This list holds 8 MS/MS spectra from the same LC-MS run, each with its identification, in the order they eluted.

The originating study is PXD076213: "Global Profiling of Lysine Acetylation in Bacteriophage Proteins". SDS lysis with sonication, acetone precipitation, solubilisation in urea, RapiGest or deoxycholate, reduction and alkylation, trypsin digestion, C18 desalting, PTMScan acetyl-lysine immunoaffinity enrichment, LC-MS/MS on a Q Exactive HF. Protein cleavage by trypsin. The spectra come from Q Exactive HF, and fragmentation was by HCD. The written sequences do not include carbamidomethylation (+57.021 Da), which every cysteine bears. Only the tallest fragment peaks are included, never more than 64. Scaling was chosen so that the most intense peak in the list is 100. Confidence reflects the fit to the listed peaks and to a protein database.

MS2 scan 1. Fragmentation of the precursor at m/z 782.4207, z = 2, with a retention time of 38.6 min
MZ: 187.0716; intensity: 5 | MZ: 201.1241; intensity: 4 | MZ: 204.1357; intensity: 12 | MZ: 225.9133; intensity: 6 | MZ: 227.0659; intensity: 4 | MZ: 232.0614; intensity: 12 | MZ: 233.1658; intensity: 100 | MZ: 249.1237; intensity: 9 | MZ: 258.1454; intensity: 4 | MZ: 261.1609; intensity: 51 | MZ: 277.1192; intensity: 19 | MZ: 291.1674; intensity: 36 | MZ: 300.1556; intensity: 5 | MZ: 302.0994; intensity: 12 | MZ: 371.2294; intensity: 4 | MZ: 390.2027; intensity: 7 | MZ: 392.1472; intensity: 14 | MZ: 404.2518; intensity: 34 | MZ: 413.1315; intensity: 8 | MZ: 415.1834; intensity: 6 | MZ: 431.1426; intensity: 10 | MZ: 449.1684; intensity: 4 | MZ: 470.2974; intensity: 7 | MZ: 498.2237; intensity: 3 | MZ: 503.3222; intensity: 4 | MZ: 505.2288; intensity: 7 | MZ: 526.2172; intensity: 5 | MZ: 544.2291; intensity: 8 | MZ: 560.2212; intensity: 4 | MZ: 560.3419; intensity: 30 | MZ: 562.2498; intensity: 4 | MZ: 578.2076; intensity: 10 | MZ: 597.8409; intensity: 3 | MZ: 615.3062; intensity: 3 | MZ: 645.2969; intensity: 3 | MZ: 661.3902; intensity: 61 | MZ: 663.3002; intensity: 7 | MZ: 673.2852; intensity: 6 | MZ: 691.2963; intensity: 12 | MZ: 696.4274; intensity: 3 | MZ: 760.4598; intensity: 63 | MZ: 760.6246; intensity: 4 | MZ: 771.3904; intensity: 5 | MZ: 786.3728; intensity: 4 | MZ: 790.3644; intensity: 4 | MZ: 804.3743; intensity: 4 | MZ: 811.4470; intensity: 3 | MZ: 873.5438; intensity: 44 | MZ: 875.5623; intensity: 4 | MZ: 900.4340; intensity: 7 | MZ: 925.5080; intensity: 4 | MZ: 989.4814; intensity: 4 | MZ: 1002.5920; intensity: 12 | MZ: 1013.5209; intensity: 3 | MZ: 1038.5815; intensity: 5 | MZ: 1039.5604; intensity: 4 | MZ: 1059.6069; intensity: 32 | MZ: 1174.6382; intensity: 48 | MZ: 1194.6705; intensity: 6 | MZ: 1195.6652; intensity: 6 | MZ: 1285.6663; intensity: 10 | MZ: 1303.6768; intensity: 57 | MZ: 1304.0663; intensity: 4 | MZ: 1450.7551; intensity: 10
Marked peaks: 187.0716: int. GE | 201.1241: int. VT | 204.1357: y_2 | 233.1658: a_2 | 249.1237: int. FE-CO | 258.1454: int. VTG | 261.1609: b_2 | 277.1192: int. FE | 291.1674: y_3 | 300.1556: int. GEI | 302.0994: int. EDG | 371.2294: int. IVTG | 390.2027: b_3 | 392.1472: int. FED | 404.2518: y_4 | 415.1834: int. DGEI | 431.1426: int. EDGE | 449.1684: int. FEDG | 503.3222: y_5 | 505.2288: b_4 | 560.3419: y_6 | 562.2498: b_5 | 661.3902: y_7 | 663.3002: a_6 | 673.2852: b_6-H2O | 691.2963: b_6 | 760.4598: y_8 | 786.3728: b_7-H2O | 804.3743: b_7 | 873.5438: y_9 | 1002.5920: y_10 | 1059.6069: y_11 | 1174.6382: y_12 | 1285.6663: y_13-H2O | 1303.6768: y_13 | 1450.7551: y_14
Rank 1: IFEDGEIVTGVISGK (99%)
Elemental formula: C70H114N16O24; Mass error: +4.9 ppm; Share of listed intensity explained: 84%; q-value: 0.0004; Precursor neutral mass: 1562.827 Da; Residues whose order the peaks leave open: G14-K15

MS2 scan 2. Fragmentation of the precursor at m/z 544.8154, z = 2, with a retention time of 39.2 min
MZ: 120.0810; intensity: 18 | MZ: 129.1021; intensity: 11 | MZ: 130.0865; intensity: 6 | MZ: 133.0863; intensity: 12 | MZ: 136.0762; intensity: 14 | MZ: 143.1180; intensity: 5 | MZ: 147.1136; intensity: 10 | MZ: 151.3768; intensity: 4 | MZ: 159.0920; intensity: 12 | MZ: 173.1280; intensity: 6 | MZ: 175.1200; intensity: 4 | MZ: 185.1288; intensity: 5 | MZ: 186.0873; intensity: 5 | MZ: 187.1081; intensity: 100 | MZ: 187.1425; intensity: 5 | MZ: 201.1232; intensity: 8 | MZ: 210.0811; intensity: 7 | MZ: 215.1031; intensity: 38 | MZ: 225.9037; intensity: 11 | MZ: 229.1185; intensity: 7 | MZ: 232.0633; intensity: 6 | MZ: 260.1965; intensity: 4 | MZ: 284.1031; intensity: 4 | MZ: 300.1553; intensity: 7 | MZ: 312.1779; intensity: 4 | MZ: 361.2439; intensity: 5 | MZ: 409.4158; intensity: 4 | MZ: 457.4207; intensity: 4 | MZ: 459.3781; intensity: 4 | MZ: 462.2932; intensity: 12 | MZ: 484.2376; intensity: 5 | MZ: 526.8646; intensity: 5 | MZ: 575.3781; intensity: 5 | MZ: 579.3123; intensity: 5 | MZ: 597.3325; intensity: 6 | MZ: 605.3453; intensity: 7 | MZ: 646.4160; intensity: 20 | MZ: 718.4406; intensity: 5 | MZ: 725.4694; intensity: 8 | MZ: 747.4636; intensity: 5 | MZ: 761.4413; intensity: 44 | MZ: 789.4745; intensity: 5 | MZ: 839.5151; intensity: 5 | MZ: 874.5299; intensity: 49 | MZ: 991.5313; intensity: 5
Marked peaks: 129.1021: y_1-H2O | 130.0865: y_1-NH3 | 147.1136: y_1 | 185.1288: int. AI | 187.1081: a_2 | 201.1232: int. LD-CO | 215.1031: b_2 | 229.1185: int. LD | 260.1965: y_2 | 300.1553: int. LDA | 361.2439: y_3 | 462.2932: y_4 | 575.3781: y_5 | 646.4160: y_6 | 761.4413: y_7 | 874.5299: y_8
Rank 1: DVLDAITTIK (99%)
Elemental formula: C48H85N11O17; Mass error: +3.4 ppm; Share of listed intensity explained: 63%; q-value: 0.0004; Precursor neutral mass: 1087.616 Da; Residues whose order the peaks leave open: D1-V2

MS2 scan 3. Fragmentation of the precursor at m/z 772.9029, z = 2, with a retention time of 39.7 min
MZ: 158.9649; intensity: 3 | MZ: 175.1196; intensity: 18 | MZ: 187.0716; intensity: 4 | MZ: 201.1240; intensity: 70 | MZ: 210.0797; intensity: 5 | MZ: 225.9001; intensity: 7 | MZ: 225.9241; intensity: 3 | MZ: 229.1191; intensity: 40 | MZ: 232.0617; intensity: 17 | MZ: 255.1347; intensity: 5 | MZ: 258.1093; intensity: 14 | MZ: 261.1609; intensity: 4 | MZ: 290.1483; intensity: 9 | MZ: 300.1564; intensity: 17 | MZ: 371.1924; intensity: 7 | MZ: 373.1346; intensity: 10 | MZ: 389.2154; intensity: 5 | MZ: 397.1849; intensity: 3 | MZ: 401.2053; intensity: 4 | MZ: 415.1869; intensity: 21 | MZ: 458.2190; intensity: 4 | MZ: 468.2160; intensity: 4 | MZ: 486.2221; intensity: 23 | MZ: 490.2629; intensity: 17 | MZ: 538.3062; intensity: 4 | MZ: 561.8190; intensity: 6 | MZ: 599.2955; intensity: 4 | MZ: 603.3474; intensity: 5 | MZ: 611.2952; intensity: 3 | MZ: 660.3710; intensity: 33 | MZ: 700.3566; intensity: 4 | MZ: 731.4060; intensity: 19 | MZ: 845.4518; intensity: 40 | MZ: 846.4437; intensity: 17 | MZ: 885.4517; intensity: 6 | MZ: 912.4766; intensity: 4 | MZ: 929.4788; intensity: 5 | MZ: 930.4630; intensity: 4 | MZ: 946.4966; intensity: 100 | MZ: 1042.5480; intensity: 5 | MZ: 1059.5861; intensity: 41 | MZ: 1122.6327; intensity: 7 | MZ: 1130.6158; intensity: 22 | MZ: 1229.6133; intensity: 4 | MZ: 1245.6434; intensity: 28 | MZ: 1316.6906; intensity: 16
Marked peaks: 175.1196: y_1 | 187.0716: int. AD | 201.1240: a_2 | 229.1191: b_2 | 258.1093: int. ADA | 290.1483: y_2 | 300.1564: b_3 | 371.1924: int. IADA | 389.2154: y_3 | 401.2053: int. DALT | 415.1869: b_4 | 468.2160: b_5-H2O | 486.2221: b_5 | 490.2629: y_4 | 603.3474: y_5 | 660.3710: y_6 | 700.3566: b_7 | 731.4060: y_7 | 845.4518: y_8 | 929.4788: y_9-NH3 | 946.4966: y_9 | 1042.5480: y_10-NH3 | 1059.5861: y_10 | 1130.6158: y_11 | 1245.6434: y_12 | 1316.6906: y_13
Rank 1: DIADALTNAGLTVDR (99%)
Elemental formula: C64H109N19O25; Mass error: +4.6 ppm; Share of listed intensity explained: 83%; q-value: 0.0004; Precursor neutral mass: 1543.791 Da; Residues whose order the peaks leave open: D1-I2

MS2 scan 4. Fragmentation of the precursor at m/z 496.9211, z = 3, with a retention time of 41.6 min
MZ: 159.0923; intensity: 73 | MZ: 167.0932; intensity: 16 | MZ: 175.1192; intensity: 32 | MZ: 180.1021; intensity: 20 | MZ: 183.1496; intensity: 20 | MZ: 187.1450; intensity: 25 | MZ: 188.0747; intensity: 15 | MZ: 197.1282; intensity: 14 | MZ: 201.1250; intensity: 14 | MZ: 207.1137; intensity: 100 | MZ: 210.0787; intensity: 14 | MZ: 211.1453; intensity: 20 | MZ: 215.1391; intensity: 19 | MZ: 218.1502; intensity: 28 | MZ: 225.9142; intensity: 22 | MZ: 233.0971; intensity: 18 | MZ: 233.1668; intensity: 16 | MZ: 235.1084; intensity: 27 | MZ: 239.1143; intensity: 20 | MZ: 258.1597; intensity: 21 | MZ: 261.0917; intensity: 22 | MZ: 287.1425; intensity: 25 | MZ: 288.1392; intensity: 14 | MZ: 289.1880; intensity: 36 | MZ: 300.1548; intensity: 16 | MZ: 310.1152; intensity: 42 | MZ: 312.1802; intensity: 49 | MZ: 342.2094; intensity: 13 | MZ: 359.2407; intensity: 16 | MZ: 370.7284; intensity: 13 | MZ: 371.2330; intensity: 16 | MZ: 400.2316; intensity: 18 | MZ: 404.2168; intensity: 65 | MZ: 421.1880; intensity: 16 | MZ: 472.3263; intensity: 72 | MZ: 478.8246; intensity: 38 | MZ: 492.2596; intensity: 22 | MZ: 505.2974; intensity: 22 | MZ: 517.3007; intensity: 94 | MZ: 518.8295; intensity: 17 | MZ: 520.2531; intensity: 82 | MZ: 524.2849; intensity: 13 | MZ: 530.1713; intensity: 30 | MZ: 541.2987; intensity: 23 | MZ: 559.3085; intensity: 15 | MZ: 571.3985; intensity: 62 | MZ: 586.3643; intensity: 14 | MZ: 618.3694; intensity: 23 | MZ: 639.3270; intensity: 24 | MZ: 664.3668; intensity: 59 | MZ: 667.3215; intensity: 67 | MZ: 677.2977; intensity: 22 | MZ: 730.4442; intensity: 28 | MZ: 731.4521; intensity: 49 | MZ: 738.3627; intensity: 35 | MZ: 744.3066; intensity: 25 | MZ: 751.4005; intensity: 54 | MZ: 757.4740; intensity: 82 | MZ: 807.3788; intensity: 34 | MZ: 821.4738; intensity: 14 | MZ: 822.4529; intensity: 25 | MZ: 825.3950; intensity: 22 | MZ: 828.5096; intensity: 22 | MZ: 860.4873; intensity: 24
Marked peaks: 201.1250: y_2-NH3 | 218.1502: y_2 | 289.1880: y_3 | 300.1548: int. IDA | 310.1152: b_3 | 404.2168: y_4 | 492.2596: a_5 | 517.3007: y_5 | 520.2531: b_5 | 639.3270: a_6 | 664.3668: y_6 | 667.3215: b_6 | 738.3627: b_7 | 751.4005: y_7 | 807.3788: b_8-H2O | 825.3950: b_8
Rank 1: DGHPLFASFIDAAK (99%)
Elemental formula: C69H101N17O20; Mass error: +0.4 ppm; Share of listed intensity explained: 34%; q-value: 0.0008; Precursor neutral mass: 1487.741 Da; Residues whose order the peaks leave open: D1-H3, P4-L5, A13-K14

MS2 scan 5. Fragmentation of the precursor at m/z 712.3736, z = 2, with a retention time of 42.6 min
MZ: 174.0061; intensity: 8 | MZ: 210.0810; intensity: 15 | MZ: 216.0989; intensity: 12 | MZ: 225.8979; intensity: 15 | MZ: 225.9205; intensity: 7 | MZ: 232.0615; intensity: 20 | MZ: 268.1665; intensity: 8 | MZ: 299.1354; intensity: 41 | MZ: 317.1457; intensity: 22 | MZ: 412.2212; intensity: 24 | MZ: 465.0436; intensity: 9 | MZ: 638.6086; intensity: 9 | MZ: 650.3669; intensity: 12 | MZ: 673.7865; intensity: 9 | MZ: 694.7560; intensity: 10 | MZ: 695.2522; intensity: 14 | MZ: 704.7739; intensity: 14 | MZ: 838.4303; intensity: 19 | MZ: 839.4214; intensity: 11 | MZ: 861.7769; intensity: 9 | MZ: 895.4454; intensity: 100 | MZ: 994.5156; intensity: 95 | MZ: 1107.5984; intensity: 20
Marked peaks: 216.0989: b_3 | 299.1354: b_4-H2O | 317.1457: b_4 | 412.2212: b_5-H2O | 650.3669: y_6 | 838.4303: y_8 | 895.4454: y_9 | 994.5156: y_10 | 1107.5984: y_11
Rank 1: SGATIVGGMFAGLSR (90%)
Elemental formula: C61H102N18O19S; Mass error: +2.6 ppm; Share of listed intensity explained: 69%; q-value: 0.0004; Precursor neutral mass: 1422.733 Da; Residues whose order the peaks leave open: S1-A3, G8-M9, F10-R15

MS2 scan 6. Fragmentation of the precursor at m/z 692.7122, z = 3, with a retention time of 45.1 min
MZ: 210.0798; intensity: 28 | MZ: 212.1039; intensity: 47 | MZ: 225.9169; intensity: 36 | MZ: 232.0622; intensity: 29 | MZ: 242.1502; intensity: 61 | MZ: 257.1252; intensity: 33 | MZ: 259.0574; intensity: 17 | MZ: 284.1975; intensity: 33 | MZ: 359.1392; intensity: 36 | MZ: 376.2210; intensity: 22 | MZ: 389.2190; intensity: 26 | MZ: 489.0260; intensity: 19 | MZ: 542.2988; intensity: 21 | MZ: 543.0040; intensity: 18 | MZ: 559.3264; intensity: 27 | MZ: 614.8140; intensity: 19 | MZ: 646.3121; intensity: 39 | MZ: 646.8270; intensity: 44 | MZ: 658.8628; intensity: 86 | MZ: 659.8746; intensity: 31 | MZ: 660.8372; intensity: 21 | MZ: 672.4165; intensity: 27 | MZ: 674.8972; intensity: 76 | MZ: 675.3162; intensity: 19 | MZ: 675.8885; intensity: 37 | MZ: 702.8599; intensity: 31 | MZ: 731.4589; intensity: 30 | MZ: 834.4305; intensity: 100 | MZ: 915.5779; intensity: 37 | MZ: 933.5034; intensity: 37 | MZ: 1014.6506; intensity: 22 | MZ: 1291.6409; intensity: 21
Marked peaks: 242.1502: b_2 | 284.1975: int. LGL | 359.1392: int. PNM(+15.99) | 376.2210: y_3 | 389.2190: b_3 | 542.2988: b_5-NH3 | 559.3264: b_5 | 646.3121: y_12^2 | 672.4165: b_6 | 702.8599: y_13^2 | 834.4305: y_8 | 933.5034: y_9 | 1291.6409: y_12
Rank 1: IQFLGLLPNM(+15.99)VSANSVTQK (90%)
Elemental formula: C92H154N24O28S; Mass error: +3.0 ppm; Share of listed intensity explained: 43%; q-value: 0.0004; Precursor neutral mass: 2075.115 Da; Residues whose order the peaks leave open: I1-Q2, L4-G5, P8-M10, S12-V16, T17-K19

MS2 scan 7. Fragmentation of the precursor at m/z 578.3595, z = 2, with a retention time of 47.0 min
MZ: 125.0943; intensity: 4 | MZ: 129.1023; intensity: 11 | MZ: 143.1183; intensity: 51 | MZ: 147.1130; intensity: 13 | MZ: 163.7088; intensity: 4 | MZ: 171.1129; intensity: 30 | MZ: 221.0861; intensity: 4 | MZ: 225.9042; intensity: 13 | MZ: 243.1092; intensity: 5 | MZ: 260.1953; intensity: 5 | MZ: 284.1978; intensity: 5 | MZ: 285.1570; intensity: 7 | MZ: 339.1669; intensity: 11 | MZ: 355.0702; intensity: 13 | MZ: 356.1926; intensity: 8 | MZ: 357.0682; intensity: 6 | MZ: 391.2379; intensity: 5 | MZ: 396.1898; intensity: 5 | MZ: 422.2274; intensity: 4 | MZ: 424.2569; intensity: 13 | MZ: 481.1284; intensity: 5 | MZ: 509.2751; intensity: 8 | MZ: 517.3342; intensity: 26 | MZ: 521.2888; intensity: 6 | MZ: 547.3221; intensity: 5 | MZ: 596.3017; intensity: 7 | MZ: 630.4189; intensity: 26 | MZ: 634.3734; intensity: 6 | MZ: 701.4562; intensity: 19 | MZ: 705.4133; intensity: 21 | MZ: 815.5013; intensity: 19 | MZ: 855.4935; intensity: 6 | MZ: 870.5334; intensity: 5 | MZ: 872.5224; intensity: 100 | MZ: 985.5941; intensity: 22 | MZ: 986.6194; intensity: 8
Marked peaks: 129.1023: y_1-H2O | 143.1183: a_2 | 147.1130: y_1 | 171.1129: b_2 | 243.1092: int. GNA | 260.1953: y_2 | 284.1978: b_3 | 285.1570: int. IGN | 356.1926: int. IGNA | 509.2751: b_6-NH3 | 517.3342: y_5 | 630.4189: y_6 | 701.4562: y_7 | 815.5013: y_8 | 855.4935: y_9-NH3 | 872.5224: y_9 | 985.5941: y_10
Rank 1: GLIGNALGSILK (99%)
Elemental formula: C52H94N14O15; Mass error: +1.8 ppm; Share of listed intensity explained: 72%; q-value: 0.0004; Precursor neutral mass: 1154.704 Da; Residues whose order the peaks leave open: G1-L2, G8-I10

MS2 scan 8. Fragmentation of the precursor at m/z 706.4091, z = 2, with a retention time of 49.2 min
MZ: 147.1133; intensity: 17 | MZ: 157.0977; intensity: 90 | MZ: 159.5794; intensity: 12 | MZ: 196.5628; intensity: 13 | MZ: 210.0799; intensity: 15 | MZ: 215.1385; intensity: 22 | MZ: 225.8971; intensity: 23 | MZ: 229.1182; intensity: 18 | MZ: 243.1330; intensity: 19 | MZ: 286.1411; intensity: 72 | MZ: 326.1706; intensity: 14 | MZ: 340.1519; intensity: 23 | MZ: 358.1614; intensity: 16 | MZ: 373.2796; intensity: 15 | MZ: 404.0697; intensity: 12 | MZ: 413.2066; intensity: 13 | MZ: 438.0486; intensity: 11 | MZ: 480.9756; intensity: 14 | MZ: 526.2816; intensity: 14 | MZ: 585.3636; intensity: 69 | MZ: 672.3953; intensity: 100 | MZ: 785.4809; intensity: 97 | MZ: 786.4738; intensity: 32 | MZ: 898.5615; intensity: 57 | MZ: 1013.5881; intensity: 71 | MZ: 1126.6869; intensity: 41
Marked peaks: 147.1133: y_1 | 157.0977: b_2 | 215.1385: int. EL-CO | 229.1182: int. VE | 243.1330: int. EL | 286.1411: b_3 | 326.1706: int. PDL | 340.1519: int. ELD-H2O | 358.1614: int. ELD | 373.2796: y_3 | 413.2066: int. LSPD | 585.3636: y_5 | 672.3953: y_6 | 785.4809: y_7 | 898.5615: y_8 | 1013.5881: y_9 | 1126.6869: y_10
Rank 1: GVELDLLSPDLLK (99%)
Elemental formula: C64H110N14O21; Mass error: +4.7 ppm; Share of listed intensity explained: 84%; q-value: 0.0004; Precursor neutral mass: 1410.804 Da; Residues whose order the peaks leave open: G1-V2, P9-D10